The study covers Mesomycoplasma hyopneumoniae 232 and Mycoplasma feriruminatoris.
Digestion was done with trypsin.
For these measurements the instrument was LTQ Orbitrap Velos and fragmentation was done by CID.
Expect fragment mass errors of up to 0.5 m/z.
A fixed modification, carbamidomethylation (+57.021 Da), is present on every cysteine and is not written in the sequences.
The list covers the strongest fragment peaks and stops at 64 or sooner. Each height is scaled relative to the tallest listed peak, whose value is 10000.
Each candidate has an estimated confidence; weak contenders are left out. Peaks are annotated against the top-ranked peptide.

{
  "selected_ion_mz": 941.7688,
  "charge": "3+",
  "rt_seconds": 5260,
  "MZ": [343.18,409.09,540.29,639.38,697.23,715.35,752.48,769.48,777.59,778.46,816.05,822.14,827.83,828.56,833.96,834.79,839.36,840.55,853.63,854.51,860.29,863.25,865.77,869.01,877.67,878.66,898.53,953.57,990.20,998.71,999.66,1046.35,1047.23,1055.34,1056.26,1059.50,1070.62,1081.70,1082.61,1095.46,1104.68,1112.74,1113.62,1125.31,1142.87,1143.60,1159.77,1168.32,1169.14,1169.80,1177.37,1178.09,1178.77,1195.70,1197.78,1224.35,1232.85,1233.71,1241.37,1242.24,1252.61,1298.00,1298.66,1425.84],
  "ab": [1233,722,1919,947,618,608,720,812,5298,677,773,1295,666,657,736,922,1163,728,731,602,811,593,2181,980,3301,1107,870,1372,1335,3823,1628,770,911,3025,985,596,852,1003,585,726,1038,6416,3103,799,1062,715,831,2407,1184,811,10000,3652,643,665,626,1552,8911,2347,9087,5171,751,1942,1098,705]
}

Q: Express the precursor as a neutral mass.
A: Take the m/z, subtract 1.00728, multiply what remains by 3, and you get 2822.285 Da.

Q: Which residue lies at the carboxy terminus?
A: Lysine, symbol K.

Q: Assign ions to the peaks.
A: y_3 +MMK 409.09, y_4 +M 540.29, y_5 +V 639.38, y_6 +L 752.48, y_7 +S 839.36, y_8 +N 953.57, y_9 +Q 1081.70, y_10 +N 1195.70, y_12 +DD 1425.84, y_13^2 +K 777.59, y_14^2 +I 833.96, y_15^2 +S 877.67, y_17^2 +NQ 998.71, y_18^2 +L 1055.34, y_19^2 +D 1112.74, y_20^2 +E 1177.37, y_21^2 +Q 1241.37, y_21^3 827.83, y_22^2 +I 1298.00, y_22^3 865.77, b_3 +NDI 343.18, b_6 +QED 715.35, b_7 +L 828.56, b_9 +NQ 1070.62, b_20^2 1142.87, y_20-18^2 1168.32, b_6-18 697.23, b_11-18 1252.61, y_7 iso1 840.55, y_9 iso1 1082.61

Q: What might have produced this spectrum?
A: NDIQEDLNQSIKDDNQNSLVMMMK (confident, 99%)

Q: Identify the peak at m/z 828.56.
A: The ion at m/z 828.56 is b_7, corresponding to the first 7 residues (NDIQEDL), charge 1+.

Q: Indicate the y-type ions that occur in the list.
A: y3, y4, y5, y6, y7, y8, y9, y10, y12, y13, y14, y15, y17, y18, y19, y20, y21 and y22.